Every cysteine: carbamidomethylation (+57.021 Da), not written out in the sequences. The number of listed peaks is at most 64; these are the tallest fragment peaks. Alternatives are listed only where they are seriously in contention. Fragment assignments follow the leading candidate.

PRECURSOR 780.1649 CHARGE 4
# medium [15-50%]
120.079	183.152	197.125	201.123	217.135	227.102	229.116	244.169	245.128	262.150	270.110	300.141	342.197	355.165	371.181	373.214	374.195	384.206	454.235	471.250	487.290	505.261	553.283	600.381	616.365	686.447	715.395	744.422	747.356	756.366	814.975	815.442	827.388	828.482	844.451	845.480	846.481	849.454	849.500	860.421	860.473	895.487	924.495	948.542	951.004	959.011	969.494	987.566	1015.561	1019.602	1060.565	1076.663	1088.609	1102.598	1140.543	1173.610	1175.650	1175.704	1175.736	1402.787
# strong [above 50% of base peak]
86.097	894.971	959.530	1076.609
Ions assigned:
y6+	686.447
y7+	849.500
y9+	1019.602
y10+	1076.609
y11+	1175.704
y15++	814.975
y16++	894.971
y17++	959.011
y18++	1015.561
b2+	245.128
b7+	860.473
b8+	959.530
a2+	217.135
int. PEQ	355.165
int. PEQV	454.235
imm L/I	86.097
Match: LMEPIYLVEIQCPEQVVGGIYGVLNRK
Conf.: 0.90
Modified residues: only the fixed ones
Monoisotopic mass: 3116.6402 Da
Precursor mass error: -3.1 ppm
Cleavages seen: 12 of 26
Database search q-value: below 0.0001
Protein: Elongation factor 2 (EEF2, P13639)
Position in protein: 740-766
Species: Homo sapiens

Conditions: Derived from Homo sapiens. The peptides come from proteins digested with trypsin. Mass spectrometer used: TripleTOF 5600.